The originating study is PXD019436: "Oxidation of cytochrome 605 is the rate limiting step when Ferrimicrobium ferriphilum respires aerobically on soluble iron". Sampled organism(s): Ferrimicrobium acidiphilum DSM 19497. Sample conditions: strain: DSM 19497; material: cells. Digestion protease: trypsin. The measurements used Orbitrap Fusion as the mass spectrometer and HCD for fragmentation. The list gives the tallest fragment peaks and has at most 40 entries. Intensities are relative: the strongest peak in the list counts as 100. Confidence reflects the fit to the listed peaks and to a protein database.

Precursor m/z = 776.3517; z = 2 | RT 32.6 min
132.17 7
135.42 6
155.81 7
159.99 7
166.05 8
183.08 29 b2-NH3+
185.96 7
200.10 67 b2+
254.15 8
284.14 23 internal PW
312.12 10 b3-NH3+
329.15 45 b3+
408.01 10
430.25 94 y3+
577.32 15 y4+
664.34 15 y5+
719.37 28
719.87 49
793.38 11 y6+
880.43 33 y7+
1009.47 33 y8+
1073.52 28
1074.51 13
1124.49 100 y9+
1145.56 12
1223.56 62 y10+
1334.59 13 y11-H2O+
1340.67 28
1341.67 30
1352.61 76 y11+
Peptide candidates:
1. AQEVDESESFPWK | almost certain
PTMs: none
Chemical formula: C69H98N16O25
Calculated mass: 1550.6889 Da
Explained intensity: 72%
Bonds covered: 9 of 12
Neutral mass: 1550.689 Da